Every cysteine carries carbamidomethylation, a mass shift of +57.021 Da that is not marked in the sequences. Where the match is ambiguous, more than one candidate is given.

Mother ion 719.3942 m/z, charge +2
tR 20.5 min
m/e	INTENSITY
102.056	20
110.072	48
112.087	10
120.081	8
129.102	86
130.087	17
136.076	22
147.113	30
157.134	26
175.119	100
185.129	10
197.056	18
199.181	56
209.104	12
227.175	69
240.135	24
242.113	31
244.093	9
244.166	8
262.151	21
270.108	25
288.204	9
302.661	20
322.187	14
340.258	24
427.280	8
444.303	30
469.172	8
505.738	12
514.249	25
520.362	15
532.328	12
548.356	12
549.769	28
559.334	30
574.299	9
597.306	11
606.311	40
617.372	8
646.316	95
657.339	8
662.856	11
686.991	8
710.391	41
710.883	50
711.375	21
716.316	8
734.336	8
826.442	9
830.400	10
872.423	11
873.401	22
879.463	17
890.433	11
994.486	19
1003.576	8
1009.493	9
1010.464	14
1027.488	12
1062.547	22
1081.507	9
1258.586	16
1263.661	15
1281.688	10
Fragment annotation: imm(E) 102.056, imm(H) 110.072, imm(R-NH3) 112.087, internal LA-CO 157.134, y1 175.119, internal LA 185.129, a2 199.181, internal AH 209.104, b2 227.175, internal LAH 322.187, b3 340.258, y3-NH3 427.280, y3 444.303, internal HSED 469.172, y8-NH3++ 505.738, y8++ 514.249, a5 520.362, b5 548.356, y9++ 549.769, y4 559.334, y10-H2O++ 597.306, y10++ 606.311, b6-H2O 617.372, y11++ 662.856, prec-H2O++ 710.391, prec-NH3++ 710.883, y7-H2O 872.423, y7-NH3 873.401, b8 879.463, y7 890.433, b9 994.486, y8-NH3 1010.464, y8 1027.488, y9-NH3 1081.507, b11 1263.661
Peptide: IILAHSEDDLRR
P(correct): 99%
PTMs: none
Chemical formula: C61H104N20O20
Calculated monoisotopic mass: 1436.7736 Da
Precursor mass error: +0.2 ppm
Share of listed intensity explained: 59%
Bonds covered: 8 of 11
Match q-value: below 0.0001
Species: Echinococcus multilocularis
Observed mass: 1436.774 Da

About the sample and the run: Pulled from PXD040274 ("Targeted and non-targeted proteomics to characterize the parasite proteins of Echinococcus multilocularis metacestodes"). The sample comes from Echinococcus multilocularis. Conditions of this sample: material: metacestode vesicle tissue; method: nanoLC C18, Q Exactive, data-dependent label-free. Protease used: trypsin. Precursor fragmentation: HCD.